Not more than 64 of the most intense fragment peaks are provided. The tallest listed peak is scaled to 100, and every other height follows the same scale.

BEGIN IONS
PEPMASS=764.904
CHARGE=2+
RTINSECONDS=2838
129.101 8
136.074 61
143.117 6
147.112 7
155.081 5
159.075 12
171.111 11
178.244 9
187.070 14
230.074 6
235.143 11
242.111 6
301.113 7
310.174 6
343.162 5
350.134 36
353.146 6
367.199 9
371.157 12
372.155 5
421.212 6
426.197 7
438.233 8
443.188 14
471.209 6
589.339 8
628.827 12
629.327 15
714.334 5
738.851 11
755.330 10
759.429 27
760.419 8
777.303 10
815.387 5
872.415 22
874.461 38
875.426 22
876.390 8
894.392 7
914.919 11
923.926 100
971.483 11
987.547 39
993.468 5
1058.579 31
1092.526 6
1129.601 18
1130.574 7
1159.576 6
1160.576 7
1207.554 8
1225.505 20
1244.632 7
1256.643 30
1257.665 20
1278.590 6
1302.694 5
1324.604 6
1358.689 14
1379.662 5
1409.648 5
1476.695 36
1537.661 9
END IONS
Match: VAGGDAALDGLEATLR (very high, 99%)
PTMs: none | Chemical formula: C64H109N19O24 | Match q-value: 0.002 | From protein: Uncharacterized protein (I4F81_002492, A0ACC3BPR2) | Observed mass: 1527.793 Da | Residues whose order the peaks leave open: V1-A2, G10-L11, E12-R16
Annotated peaks: 589.339 y5; 759.429 y7 +GL; 874.461 y8 +D; 987.547 y9 +L; 1058.579 y10 +A; 1129.601 y11 +A; 1244.632 y12 +D; 1358.689 y14 +GG; 171.111 b2 +VA; 143.117 a2; 301.113 AGGD internal

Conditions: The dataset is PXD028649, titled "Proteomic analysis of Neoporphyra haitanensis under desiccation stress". organism=Pyropia haitanensis. The sample: material: thalli; treatment: desiccation to 5% relative water content. Proteolytic enzyme: trypsin. Acquired on Orbitrap Fusion Lumos with HCD.